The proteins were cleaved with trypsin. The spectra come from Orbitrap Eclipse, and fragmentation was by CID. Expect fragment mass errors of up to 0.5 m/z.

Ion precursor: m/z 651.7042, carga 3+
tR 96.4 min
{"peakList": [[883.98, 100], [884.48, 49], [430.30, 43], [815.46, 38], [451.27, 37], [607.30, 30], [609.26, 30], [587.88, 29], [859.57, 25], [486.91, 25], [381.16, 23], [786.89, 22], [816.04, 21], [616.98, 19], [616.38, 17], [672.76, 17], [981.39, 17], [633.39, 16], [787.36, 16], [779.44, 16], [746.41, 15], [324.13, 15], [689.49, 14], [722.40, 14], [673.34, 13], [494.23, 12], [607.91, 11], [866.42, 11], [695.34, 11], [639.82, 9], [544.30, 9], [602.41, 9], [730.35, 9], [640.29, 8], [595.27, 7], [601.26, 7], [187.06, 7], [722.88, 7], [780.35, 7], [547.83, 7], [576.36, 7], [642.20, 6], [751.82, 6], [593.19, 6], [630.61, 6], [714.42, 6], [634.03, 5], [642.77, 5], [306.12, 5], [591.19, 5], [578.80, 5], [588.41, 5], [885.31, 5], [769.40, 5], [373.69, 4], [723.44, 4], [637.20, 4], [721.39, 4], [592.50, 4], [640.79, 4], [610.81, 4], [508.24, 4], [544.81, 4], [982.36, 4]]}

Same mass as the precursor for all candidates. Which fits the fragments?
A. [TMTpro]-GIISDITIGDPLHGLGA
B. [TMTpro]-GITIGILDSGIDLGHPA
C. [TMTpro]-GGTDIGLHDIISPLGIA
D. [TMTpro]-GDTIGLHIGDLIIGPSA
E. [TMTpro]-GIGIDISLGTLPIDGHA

B, peptide [TMTpro]-GITIGILDSGIDLGHPA.

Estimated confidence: firm
Ion assignments: 187.06 = y2; 324.13 = y3; 381.16 = y4; 494.23 = y5; 609.26 = y6; 722.40 = y7; 779.44 = y8; 866.42 = y9; 981.39 = y10; 547.83 = y11++; 576.36 = b3; 746.41 = b5; 859.57 = b6; 430.30 = b6++; 486.91 = b7++; 544.30 = b8++; 587.88 = b9++; 616.38 = b10++; 672.76 = b11++; 730.35 = b12++; 786.89 = b13++; 815.46 = b14++; 883.98 = b15++; 306.12 = y3-H2O; 591.19 = y6-H2O; 595.27 = y12-H2O++; 578.80 = b9-H2O++; 607.30 = b10-H2O++; 721.39 = b12-H2O++; 689.49 = y14++ or b4; 780.35 = y8 isotope; 982.36 = y10 isotope